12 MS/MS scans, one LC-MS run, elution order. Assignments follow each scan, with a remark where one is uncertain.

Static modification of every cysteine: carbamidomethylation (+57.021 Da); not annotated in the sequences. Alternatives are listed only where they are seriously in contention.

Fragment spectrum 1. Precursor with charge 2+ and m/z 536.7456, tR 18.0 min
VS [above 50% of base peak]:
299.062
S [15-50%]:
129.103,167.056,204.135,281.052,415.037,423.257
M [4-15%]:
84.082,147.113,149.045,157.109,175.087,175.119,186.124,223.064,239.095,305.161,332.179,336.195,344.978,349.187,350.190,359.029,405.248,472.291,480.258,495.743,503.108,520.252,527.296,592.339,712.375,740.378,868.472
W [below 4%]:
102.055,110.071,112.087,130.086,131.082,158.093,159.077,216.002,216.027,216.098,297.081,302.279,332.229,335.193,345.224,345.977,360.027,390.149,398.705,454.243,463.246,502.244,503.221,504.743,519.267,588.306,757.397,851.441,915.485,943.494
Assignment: EM(ox)AHQDIGR
Est. probability: 35%
Peak assignments:
- a1, 102.055
- H immonium, 110.071
- R-NH3 immonium, 112.087
- y1-H2O, 157.109
- y1-NH3, 158.093
- y1, 175.119
- y3, 345.224
- y7(2+), 398.705
- precursor-CH4SO(2+), 504.743
- y5, 588.306
Likely co-fragmented peptide: RPPEPYKGK, 2+, precursor 536.30. Ions: y1 147.113, y2 204.135, y3 332.229, b4 480.258, b6 740.378, b7 868.472

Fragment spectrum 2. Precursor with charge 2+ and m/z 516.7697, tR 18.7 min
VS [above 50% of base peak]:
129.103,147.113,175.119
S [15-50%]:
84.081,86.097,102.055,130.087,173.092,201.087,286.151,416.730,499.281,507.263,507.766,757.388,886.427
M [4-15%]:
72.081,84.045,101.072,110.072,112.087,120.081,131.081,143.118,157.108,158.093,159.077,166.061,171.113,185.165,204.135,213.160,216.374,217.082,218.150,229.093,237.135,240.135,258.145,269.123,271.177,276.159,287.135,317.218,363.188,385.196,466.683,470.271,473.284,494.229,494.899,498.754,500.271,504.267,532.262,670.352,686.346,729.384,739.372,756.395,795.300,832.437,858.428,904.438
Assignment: AELRAESEK
Est. probability: 75%
Peak assignments:
- E-H2O immonium, 84.045
- K-NH3 immonium, 84.081
- L/I immonium, 86.097
- E immonium, 102.055
- R-NH3 immonium, 112.087
- y1-H2O, 129.103
- y1-NH3, 130.087
- y1, 147.113
- a2, 173.092
- b2, 201.087
- y2-H2O, 258.145
- y2, 276.159
- y3, 363.188
- y7(2+), 416.730
- b4, 470.271
- precursor-H2O(2+), 507.766
- b6, 670.352
- a7, 729.384
- b7-H2O, 739.372
- b7, 757.388
- a8, 858.428
- b8, 886.427

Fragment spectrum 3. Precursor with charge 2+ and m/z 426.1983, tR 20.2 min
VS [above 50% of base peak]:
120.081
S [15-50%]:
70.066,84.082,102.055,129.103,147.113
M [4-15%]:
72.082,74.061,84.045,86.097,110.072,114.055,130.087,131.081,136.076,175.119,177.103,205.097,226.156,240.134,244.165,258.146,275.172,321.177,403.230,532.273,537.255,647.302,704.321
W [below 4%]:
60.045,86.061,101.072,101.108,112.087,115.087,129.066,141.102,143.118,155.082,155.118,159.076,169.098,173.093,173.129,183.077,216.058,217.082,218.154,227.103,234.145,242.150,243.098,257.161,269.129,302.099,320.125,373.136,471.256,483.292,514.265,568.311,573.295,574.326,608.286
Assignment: unassigned

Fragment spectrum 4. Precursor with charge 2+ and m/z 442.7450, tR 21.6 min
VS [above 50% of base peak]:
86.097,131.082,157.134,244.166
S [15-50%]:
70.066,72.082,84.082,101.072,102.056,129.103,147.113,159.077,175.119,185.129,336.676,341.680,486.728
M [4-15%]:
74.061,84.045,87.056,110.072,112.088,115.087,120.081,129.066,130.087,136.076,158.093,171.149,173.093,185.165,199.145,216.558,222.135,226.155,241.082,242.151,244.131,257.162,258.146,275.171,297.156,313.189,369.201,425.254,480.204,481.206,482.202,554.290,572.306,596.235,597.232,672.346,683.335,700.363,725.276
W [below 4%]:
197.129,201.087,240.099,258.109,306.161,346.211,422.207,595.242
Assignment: ALQEPAQK
Est. probability: 95%
Peak assignments:
- P immonium, 70.066
- E-H2O immonium, 84.045
- K-NH3 immonium, 84.082
- L/I immonium, 86.097
- Q immonium, 101.072
- E immonium, 102.056
- y1-H2O, 129.103
- y1-NH3, 130.087
- y1, 147.113
- a2, 157.134
- b2, 185.129
- y4(2+), 222.135
- y2-H2O, 257.162
- y2-NH3, 258.146
- y2, 275.171
- PAQ internal, 297.156
- b3, 313.189
- y6-H2O(2+), 341.680
- y3, 346.211
- y4-H2O, 425.254
- y5-H2O, 554.290
- y5, 572.306
- y6-NH3, 683.335
- y6, 700.363

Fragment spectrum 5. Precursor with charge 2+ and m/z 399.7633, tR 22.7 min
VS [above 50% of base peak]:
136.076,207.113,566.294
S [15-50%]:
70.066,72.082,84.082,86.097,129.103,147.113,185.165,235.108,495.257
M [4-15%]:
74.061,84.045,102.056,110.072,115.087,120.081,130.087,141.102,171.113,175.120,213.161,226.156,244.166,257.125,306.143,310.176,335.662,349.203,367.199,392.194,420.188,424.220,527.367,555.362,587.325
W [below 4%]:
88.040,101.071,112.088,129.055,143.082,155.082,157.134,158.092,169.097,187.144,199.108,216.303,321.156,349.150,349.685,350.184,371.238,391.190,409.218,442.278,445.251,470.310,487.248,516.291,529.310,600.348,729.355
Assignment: TARLLPK
Est. probability: 45%
Peak assignments:
- P immonium, 70.066
- a1, 74.061
- K-NH3 immonium, 84.082
- L/I immonium, 86.097
- R-NH3 immonium, 112.088
- y1-H2O, 129.103
- y1-NH3, 130.087
- y1, 147.113
- b2-H2O, 155.082
- y2-H2O, 226.156
- y2, 244.166
- b4, 442.278
- a5, 527.367
- b5, 555.362
Likely co-fragmented peptide: AYAAGGYK, 2+, precursor 400.70. Ions: b2 235.108, b3 306.143, y2 310.176, y3 367.199, y4 424.220, y5 495.257, y6 566.294, y7 729.355

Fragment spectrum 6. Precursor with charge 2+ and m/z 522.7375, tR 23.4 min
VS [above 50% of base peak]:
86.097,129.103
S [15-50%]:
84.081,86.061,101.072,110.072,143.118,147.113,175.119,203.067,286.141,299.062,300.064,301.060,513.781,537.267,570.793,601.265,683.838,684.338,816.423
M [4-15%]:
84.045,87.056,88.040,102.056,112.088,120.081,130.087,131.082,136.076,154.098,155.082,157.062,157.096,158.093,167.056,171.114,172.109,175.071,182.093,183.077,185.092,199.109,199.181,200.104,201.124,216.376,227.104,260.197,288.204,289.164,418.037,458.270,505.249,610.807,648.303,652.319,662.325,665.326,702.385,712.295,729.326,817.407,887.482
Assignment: SDIQGSM(ox)YK
Est. probability: 85%
Peak assignments:
- Q-NH3 immonium, 84.045
- K-NH3 immonium, 84.081
- L/I immonium, 86.097
- D immonium, 88.040
- Q immonium, 101.072
- y1-H2O, 129.103
- y1-NH3, 130.087
- Y immonium, 136.076
- y1, 147.113
- a2, 175.071
- b2, 203.067
- y5-CH4SO, 537.267
- y5, 601.265
- y6-CH4SO, 665.326
- y6-NH3, 712.295
- y6, 729.326

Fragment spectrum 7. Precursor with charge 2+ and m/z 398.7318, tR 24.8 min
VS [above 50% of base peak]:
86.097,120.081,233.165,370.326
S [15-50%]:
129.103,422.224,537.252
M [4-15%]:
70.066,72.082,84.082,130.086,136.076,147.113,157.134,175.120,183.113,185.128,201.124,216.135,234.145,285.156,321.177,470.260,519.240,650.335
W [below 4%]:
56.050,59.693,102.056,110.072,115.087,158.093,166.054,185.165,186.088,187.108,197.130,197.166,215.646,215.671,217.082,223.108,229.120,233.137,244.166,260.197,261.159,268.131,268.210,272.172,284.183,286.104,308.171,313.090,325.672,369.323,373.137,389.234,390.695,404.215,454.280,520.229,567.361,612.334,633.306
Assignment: ALAAEPPK
Est. probability: 30%
Peak assignments:
- P immonium, 70.066
- K-NH3 immonium, 84.082
- L/I immonium, 86.097
- E immonium, 102.056
- y1-H2O, 129.103
- y1-NH3, 130.086
- y1, 147.113
- a2, 157.134
- b2, 185.128
- y2, 244.166
- y4, 470.260
- y6, 612.334
Likely co-fragmented peptide: FIDTSSK, 2+, precursor 399.21. Ions: y2 234.145, b2 261.159, y3 321.177, y4 422.224, y5 537.252, y6 650.335

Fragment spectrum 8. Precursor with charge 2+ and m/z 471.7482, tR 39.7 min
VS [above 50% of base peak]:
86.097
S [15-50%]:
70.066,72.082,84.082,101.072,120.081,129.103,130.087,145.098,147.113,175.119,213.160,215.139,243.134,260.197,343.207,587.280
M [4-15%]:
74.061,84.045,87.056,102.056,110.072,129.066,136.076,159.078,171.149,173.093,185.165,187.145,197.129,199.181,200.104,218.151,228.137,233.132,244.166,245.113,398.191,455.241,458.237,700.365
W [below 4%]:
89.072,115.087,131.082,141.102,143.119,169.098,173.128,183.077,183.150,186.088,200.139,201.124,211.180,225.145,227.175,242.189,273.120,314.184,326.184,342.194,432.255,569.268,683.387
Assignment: ELLEDPAR
Est. probability: 80%
Peak assignments:
- P immonium, 70.066
- E-H2O immonium, 84.045
- L/I immonium, 86.097
- a1, 102.056
- y1, 175.119
- a2, 215.139
- b2, 243.134
- y3-NH3, 326.184
- y3, 343.207
- y4, 458.237
- y5-H2O, 569.268
- y5, 587.280
- y6, 700.365

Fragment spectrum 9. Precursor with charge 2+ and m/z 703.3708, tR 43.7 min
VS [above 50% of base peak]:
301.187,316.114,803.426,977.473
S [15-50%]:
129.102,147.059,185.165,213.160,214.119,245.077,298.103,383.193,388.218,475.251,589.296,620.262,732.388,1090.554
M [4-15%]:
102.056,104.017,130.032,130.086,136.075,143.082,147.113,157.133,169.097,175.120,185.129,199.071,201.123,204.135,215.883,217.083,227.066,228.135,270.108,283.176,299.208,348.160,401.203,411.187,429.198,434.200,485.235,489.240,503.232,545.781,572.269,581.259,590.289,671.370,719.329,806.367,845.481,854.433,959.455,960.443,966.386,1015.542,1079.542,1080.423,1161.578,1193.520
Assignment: AAAM(ox)SIIPTSTGAAK
Est. probability: 70%
Peak assignments:
- y1-H2O, 129.102
- y1-NH3, 130.086
- b2, 143.082
- y1, 147.113
- y2-NH3, 201.123
- b3, 214.119
- precursor-CH4SO(2+), 671.370
- y8, 732.388
- y9, 845.481
Likely co-fragmented peptide: LVLNCSVGESGDR, 2+, precursor 703.34. Ions: y1 175.120, b2 213.160, y4 434.200, y6 620.262, y7 719.329, y8 806.367, y11 1193.520

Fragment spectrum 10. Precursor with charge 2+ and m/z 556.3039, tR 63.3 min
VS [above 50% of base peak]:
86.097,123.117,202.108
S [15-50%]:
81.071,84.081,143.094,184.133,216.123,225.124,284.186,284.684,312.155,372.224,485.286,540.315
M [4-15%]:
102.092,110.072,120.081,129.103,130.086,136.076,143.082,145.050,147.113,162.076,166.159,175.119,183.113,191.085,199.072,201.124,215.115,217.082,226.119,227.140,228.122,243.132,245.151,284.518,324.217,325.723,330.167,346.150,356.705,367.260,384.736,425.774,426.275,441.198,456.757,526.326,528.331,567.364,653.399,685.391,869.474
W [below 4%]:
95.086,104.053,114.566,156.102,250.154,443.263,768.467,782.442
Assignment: (ac)-SISPRAPWR
Est. probability: 30%
Peak assignments:
- L/I immonium, 86.097
- y1, 175.119
- b2-H2O, 225.124
- b2, 243.132
- b3-H2O, 312.155
- b3, 330.167
- y5, 685.391
- y6, 782.442
- y7, 869.474

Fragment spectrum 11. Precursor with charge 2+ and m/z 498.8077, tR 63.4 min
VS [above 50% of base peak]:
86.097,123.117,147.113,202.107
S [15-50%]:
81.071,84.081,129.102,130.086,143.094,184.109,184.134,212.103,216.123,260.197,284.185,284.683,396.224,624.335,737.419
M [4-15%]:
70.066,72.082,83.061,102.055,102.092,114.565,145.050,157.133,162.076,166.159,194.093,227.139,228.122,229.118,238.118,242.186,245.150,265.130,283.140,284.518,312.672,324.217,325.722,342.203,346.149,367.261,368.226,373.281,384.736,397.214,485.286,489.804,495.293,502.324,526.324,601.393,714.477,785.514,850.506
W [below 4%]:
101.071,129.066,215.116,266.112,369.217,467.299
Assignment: NPLLADIIK
Est. probability: 20%
Lower-ranked matches: NPLALDIIK 5%
The peaks leave doubt about the order of one residue pair.
Peak assignments for the leading candidate:
- P immonium, 70.066
- K-NH3 immonium, 84.081
- L/I immonium, 86.097
- y1-H2O, 129.102
- y1-NH3, 130.086
- y1, 147.113
- a2, 184.109
- b2-H2O, 194.093
- b2, 212.103
- DI internal, 229.118
- y2-H2O, 242.186
- y2, 260.197
- DII internal, 342.203
- y3, 373.281
- precursor-H2O(2+), 489.804
- b6, 624.335
- b7, 737.419
- y7, 785.514
- b8, 850.506

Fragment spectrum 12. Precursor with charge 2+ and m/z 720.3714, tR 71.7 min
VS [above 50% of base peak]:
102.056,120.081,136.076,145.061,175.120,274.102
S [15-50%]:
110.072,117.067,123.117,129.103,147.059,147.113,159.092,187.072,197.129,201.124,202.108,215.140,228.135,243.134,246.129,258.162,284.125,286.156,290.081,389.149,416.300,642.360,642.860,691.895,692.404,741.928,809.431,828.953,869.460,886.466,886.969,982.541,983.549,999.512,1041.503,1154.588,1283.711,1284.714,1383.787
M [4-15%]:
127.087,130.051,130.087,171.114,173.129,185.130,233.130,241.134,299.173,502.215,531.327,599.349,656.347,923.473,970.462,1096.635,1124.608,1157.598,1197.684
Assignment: WVLAGTDYVYPR
Est. probability: 35%
Peak assignments:
- Y immonium, 136.076
- W immonium, 159.092
- y1, 175.120
- a2, 258.162
- b2, 286.156
- y8, 970.462
- y9, 1041.503
- y10, 1154.588

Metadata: The proteins underwent trypsin digestion. Fragment spectra were generated by HCD and measured on Q Exactive HF-X.